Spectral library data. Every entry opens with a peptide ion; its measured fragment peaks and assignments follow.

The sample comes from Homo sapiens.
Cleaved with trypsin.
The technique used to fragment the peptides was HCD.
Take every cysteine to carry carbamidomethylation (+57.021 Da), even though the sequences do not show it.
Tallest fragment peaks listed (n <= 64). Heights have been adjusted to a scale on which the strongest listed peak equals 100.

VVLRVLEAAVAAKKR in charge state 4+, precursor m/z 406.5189
573.387; 100% y5+
753.466; 61%
171.150; 53% a2+
502.349; 52% y4+
175.120; 37% y1+
682.429; 32%
852.535; 30%
672.456; 29% y6+
129.103; 23%
611.392; 20%
431.311; 20% y3+
287.197; 13% y5++
725.472; 13%
781.499; 13%
303.216; 12% y2+
710.460; 11%
201.125; 10%
199.146; 10% b2+
147.114; 10%
748.385; 10%
743.493; 10% y7+
824.541; 9%
157.135; 9%
645.376; 8%
130.087; 8%
336.732; 7% y6++
143.119; 6% internal AV-CO
482.347; 6% internal LRVL
251.678; 6% y4++
923.581; 6%
524.272; 6%
253.168; 5%
468.334; 5% b4+
508.313; 5%
556.362; 5% y5-NH3+
171.114; 5% internal AV
200.140; 5% internal AK
369.265; 5% internal VLR
185.166; 4%
640.382; 4%
654.433; 4%
951.604; 4% b9+
475.977; 4% y13+++ 13C
567.400; 4% b5+
805.407; 4%
185.130; 4%
581.419; 3%
141.067; 3%
136.077; 3%
270.193; 3% internal LR
242.151; 3% internal AAV
488.753; 3%
994.614; 3%
475.643; 3% y13+++
569.337; 3%
485.320; 3% y4-NH3+
788.341; 3%
454.352; 3%
260.199; 3%
115.088; 3%
431.240; 3%
770.331; 3%
372.250; 3% y7++
235.145; 3%
Certainty: near certain, 99%